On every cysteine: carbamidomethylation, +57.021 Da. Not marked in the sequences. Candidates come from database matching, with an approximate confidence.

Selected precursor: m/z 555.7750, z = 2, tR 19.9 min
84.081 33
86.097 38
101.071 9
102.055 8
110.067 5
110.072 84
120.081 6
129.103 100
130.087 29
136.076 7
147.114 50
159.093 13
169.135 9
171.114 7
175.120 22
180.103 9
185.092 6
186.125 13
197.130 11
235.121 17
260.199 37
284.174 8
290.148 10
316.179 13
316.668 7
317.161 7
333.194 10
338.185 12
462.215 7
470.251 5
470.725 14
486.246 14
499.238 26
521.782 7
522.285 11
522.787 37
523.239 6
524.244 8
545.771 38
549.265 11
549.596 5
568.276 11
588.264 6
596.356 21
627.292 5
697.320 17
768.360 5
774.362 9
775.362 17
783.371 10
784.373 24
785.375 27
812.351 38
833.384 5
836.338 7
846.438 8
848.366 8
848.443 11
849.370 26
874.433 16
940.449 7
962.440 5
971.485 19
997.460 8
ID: LGKDETEYR
Confidence: near certain, 99%
Lower-ranked matches: none
Calculated monoisotopic mass: 1109.5353 Da
Share of listed intensity explained: 24%
Bond coverage: 7 of 8
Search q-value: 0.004
Neutral mass: 1109.535 Da
Cleavage: one end was not made by the enzyme
Order not shown by the fragments: T6-E7
Fragment annotation: imm. K-NH3 = 84.081, imm. L/I = 86.097, imm. E = 102.055, imm. Y = 136.076, b2 = 171.114, y1 = 175.120, y2 = 338.185, y7-NH3(2+) = 462.215, y7(2+) = 470.725, y8(2+) = 499.238, y4 = 568.276, y5 = 697.320, y6 = 812.351, y7 = 940.449, y8 = 997.460

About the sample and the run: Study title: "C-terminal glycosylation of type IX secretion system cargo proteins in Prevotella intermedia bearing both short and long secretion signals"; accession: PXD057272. The sample was prepared from Prevotella intermedia ATCC 25611 = DSM 20706. Sample details: strain: ATCC 25611; medium: brain-heart infusion and tryptic soy broth with hemin, vitamin K and cysteine; time: 24 h growth. The protease used was trypsin. Spectrometer: Orbitrap Fusion Lumos.